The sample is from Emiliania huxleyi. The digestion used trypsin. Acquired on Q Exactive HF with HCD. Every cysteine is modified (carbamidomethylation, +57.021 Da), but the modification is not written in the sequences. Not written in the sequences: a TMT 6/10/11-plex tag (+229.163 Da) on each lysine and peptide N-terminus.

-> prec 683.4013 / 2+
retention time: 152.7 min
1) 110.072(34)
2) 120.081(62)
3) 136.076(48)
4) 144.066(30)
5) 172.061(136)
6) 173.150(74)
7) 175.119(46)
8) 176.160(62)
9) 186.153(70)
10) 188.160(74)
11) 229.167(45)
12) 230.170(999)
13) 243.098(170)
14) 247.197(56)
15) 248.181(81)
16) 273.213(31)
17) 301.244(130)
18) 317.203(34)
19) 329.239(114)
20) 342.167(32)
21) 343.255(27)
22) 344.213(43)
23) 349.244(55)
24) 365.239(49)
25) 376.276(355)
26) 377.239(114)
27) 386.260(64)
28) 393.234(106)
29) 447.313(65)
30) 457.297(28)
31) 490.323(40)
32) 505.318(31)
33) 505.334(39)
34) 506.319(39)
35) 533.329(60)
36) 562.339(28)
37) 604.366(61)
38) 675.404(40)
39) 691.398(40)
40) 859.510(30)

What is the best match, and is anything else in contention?
VGFAAWEK (prob. 99%)

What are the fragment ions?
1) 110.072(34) n/a
2) 120.081(62) imm. F
3) 136.076(48) n/a
4) 144.066(30) n/a
5) 172.061(136) n/a
6) 173.150(74) n/a
7) 175.119(46) n/a
8) 176.160(62) n/a
9) 186.153(70) n/a
10) 188.160(74) n/a
11) 229.167(45) n/a
12) 230.170(999) whole tag
13) 243.098(170) n/a
14) 247.197(56) n/a
15) 248.181(81) n/a
16) 273.213(31) n/a
17) 301.244(130) a1
18) 317.203(34) n/a
19) 329.239(114) b1
20) 342.167(32) n/a
21) 343.255(27) n/a
22) 344.213(43) n/a
23) 349.244(55) n/a
24) 365.239(49) n/a
25) 376.276(355) y1
26) 377.239(114) n/a
27) 386.260(64) b2
28) 393.234(106) n/a
29) 447.313(65) n/a
30) 457.297(28) n/a
31) 490.323(40) n/a
32) 505.318(31) y2
33) 505.334(39) a3
34) 506.319(39) n/a
35) 533.329(60) b3
36) 562.339(28) n/a
37) 604.366(61) b4
38) 675.404(40) b5
39) 691.398(40) y3
40) 859.510(30) n/a

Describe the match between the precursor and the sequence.
The deviation from the calculated m/z of 683.4002 is +1.6 ppm.

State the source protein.
UDP-glucose:glycoprotein glucosyltransferase (EHUX00137_LOCUS23002, A0A7S3WJ53), residues 356 to 363 (not unique: other genes encoding it, 3).

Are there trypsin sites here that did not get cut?
No, none.

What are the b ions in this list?
b1, b2, b3, b4 and b5.